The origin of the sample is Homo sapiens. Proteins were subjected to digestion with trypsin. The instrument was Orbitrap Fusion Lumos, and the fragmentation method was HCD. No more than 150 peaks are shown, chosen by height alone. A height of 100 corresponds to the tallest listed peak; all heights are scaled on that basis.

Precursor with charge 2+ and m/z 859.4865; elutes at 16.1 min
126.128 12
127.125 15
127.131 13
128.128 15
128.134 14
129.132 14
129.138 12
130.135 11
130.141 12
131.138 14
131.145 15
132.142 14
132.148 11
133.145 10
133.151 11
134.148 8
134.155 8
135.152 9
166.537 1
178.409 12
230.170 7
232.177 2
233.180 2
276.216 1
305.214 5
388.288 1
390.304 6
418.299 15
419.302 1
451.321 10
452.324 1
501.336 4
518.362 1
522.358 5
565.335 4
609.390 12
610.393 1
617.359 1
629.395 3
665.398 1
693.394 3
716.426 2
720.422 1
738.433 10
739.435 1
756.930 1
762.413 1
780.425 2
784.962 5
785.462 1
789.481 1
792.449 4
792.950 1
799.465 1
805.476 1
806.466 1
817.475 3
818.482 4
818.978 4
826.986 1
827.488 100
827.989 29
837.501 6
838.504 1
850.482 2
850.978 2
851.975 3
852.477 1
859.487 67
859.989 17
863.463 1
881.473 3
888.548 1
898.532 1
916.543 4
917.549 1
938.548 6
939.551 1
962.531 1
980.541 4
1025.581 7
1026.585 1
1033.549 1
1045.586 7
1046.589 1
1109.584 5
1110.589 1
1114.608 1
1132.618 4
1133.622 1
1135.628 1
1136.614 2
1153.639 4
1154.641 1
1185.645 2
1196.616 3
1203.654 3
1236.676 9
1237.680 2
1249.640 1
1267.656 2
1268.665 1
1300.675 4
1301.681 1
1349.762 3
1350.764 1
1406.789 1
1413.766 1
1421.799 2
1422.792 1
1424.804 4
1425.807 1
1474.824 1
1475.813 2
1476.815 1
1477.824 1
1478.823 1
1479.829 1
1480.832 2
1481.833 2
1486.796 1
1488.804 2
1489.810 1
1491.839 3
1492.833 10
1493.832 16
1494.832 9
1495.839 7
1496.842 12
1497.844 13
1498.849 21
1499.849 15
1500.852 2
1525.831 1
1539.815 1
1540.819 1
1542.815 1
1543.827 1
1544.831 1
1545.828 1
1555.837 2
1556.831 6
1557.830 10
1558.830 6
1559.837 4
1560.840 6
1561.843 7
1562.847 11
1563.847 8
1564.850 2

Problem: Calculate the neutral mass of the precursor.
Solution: The calculation (m/z − 1.00728) × 2 returns 1716.958 Da.

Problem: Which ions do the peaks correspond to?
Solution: 451.321 y1 | 522.358 y2 | 609.390 y3 | 738.433 y4 | 837.501 y5 | 938.548 y6 | 1025.581 y7 | 1153.639 y8 | 1300.675 y9 | 418.299 b1 | 565.335 b2 | 693.394 b3 | 780.425 b4 | 881.473 b5 | 980.541 b6 | 1109.584 b7 | 1196.616 b8 | 1267.656 b9 | 720.422 y4-H2O | 1135.628 y8-H2O | 1136.614 y8-NH3 | 1236.676 y9-CH4SO | 501.336 b2-CH4SO | 629.395 b3-CH4SO | 716.426 b4-CH4SO | 762.413 b4-H2O | 817.475 b5-CH4SO | 863.463 b5-H2O | 916.543 b6-CH4SO | 962.531 b6-H2O | 1045.586 b7-CH4SO | 1132.618 b8-CH4SO | 1203.654 b9-CH4SO | 1249.640 b9-H2O | 390.304 a1 | 665.398 a3 | 827.488 parent-CH4SO++ | 850.482 parent-H2O++ | 859.487 parent++ | 305.214 whole tag | 126.128 reporter | 127.125 reporter | 127.131 reporter | 128.128 reporter | 128.134 reporter | 129.132 reporter | 129.138 reporter | 130.135 reporter | 130.141 reporter | 131.138 reporter | 131.145 reporter | 132.142 reporter | 132.148 reporter | 133.145 reporter | 133.151 reporter | 134.148 reporter | 134.155 reporter | 135.152 reporter | 419.302 b1 iso1 | 452.324 y1 iso1 | 610.393 y3 iso1 | 739.435 y4 iso1 | 827.989 parent-CH4SO++ iso1 | 838.504 y5 iso1 | 850.978 parent-H2O++ iso1 | 859.989 parent++ iso1 | 917.549 b6-CH4SO iso1 | 939.551 y6 iso1 | 1026.585 y7 iso1 | 1046.589 b7-CH4SO iso1 | 1110.589 b7 iso1 | 1133.622 b8-CH4SO iso1 | 1154.641 y8 iso1 | 1237.680 y9-CH4SO iso1 | 1268.665 b9 iso1 | 1301.681 y9 iso1

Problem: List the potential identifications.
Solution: (tmtpro)-LM(ox)QSTVESAK(tmtpro) (near certain, 99%)

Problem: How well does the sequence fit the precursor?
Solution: Theoretical m/z = 859.4861, thus error = +0.4 ppm.

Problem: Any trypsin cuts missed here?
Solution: No.

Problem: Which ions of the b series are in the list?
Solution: b1, b2, b3, b4, b5, b6, b7, b8 and b9.